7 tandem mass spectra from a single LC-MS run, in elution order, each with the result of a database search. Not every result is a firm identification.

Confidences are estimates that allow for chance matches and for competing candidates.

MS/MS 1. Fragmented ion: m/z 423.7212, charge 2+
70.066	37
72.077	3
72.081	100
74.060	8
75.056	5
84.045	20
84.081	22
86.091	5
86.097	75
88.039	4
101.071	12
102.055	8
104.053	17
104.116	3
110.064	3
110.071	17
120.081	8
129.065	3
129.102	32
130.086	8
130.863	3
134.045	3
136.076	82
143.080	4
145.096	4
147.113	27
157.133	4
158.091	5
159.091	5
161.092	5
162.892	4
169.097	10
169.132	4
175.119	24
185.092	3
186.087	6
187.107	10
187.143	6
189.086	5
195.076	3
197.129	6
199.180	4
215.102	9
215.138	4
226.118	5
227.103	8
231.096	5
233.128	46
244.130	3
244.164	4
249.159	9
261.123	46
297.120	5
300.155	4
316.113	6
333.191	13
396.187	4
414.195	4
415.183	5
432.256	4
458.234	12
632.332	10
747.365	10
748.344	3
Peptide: VDAEVWK (0.95)
Modified residues: none
Elemental formula: C39H59N9O12
Calculated mass: 845.4283 Da
Bond coverage: 5 of 6
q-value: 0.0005
Peaks accounted for:
- 72.08: imm V
- 84.05: imm E-18
- 84.08: imm K-17
- 88.04: imm D
- 102.06: imm E
- 129.10: y1-18
- 130.09: y1-17
- 147.11: y1
- 159.09: imm W
- 187.11: a2
- 215.10: b2
- 300.16: internal AEV
- 316.11: internal DAE
- 333.19: y2
- 415.18: b4
- 432.26: y3
- 632.33: y5
- 747.37: y6

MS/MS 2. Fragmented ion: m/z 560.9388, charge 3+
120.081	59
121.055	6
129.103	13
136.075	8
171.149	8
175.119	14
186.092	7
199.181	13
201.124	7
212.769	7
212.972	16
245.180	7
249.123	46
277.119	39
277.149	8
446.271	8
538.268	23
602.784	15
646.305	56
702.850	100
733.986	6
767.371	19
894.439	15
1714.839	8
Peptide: FELSESC[+71.0371]SERPGLR (0.90)
Modified residues: propionamide on C7
Elemental formula: C70H113N21O25S
Calculated mass: 1679.7937 Da
Bond coverage: 6 of 13
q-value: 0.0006
Protein: Dynactin subunit 1 (DCTN1, A0A3Q1LJA4)
Peaks accounted for:
- 120.08: imm F
- 175.12: y1
- 201.12: internal LS
- 249.12: a2
- 277.12: b2
- 538.27: y9^2+
- 602.78: y10^2+
- 646.31: y11^2+
- 702.85: y12^2+
- 767.37: y13^2+

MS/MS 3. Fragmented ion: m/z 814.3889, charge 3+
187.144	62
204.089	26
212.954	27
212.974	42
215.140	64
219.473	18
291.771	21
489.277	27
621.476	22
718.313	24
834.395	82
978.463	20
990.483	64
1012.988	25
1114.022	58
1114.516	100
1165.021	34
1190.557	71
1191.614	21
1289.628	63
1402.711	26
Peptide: LTSDAANDNHIVAEGVSEESLNR (0.90)
Modified residues: none
Elemental formula: C99H161N31O41
Calculated mass: 2440.1466 Da
Bond coverage: 8 of 22
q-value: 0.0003
Protein: Tetratricopeptide repeat domain 39C (TTC39C, A0AAA9S2M3)
Peaks accounted for:
- 187.14: a2
- 215.14: b2
- 489.28: y4
- 834.40: y7
- 990.48: y9
- 1012.99: y19^2+
- 1114.02: y21^2+
- 1114.52: y21^2+ isotope
- 1190.56: y11
- 1289.63: y12
- 1402.71: y13

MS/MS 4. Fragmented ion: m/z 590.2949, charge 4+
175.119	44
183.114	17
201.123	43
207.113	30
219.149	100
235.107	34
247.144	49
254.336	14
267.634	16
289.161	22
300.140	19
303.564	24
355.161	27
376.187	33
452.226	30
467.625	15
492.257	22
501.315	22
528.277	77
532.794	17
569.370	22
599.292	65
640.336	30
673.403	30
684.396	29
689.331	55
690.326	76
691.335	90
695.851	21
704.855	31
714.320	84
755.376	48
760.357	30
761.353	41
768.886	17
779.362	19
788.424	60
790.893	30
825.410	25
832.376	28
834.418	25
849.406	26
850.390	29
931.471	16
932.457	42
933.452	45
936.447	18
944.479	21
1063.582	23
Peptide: KGSTPGYSATEDTFKDTANLVR (0.99)
Modified residues: none
Elemental formula: C101H160N28O37
Calculated mass: 2357.1499 Da
Bond coverage: 11 of 21
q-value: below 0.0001
Protein: Low-density lipoprotein receptor-related protein 2 (LRP2, F1N6H1)
Peaks accounted for:
- 175.12: y1
- 501.32: y4
- 528.28: b6
- 640.34: y11^2+
- 673.40: y6
- 691.34: b7
- 695.85: y12-18^2+
- 704.86: y12^2+
- 755.38: y13^2+
- 760.36: b8-18
- 761.35: b8-17
- 788.42: y7
- 790.89: y14^2+
- 825.41: y15-18^2+
- 832.38: b9-17
- 834.42: y15^2+
- 849.41: b9
- 932.46: b10-18
- 933.45: b10-18 isotope
- 1063.58: y9

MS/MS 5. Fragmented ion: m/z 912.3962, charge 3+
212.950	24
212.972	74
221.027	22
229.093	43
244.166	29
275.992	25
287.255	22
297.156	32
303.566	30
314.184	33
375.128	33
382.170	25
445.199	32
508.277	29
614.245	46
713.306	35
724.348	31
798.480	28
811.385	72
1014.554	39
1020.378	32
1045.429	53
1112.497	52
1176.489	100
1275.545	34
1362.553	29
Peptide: GGNIGYGEPSDQADVVMSM[+15.9949]STDDFVK (0.30); else GGNIGYGEPSDQADVVM[+15.9949]SMSTDDFVK (0.30); else something else (0.40)
The peaks do not settle the modification site.
Peaks accounted for for the first candidate:
- 229.09: b3
- 382.17: b5-17
- 508.28: y4
- 614.25: internal PSDQAD
- 724.35: y6
- 811.39: y7
- 1112.50: y10-64
- 1176.49: y10
- 1275.55: y11

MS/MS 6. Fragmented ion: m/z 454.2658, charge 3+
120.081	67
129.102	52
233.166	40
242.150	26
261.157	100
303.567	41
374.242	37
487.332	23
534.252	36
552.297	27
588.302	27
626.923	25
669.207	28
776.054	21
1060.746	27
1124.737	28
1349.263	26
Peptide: FLTGDVIQIINK (0.90)
Modified residues: none
Elemental formula: C63H105N15O18
Calculated mass: 1359.7762 Da
Bond coverage: 4 of 11
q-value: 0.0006
Protein: 55 kDa erythrocyte membrane protein (MPP1, Q17QN6)
Peaks accounted for:
- 120.08: imm F
- 129.10: y1-18
- 233.17: a2
- 242.15: internal IQ
- 261.16: b2
- 374.24: y3
- 487.33: y4
- 534.25: b5

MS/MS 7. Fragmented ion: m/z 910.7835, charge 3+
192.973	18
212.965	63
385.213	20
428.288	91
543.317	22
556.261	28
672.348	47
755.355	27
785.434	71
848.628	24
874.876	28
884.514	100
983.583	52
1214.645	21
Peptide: SPEELAQKYDDGEVDAVVLEDPLAK (0.90)
Modified residues: none
Elemental formula: C119H188N28O45
Calculated mass: 2729.3283 Da
Bond coverage: 8 of 24
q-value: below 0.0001
Protein: Amine oxidase (AOC1, Q3MHQ1)
Peaks accounted for:
- 428.29: y4
- 543.32: y5
- 556.26: b5
- 672.35: y6
- 755.36: b7
- 785.43: y7
- 884.51: y8
- 983.58: y9

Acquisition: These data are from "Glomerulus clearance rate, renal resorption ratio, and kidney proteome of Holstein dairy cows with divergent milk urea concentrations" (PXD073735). Taxon: Bos taurus. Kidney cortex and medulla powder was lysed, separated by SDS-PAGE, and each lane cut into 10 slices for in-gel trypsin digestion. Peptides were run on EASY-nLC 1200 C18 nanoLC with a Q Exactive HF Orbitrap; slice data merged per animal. For digestion, trypsin was used. The peptides were measured on Q Exactive HF.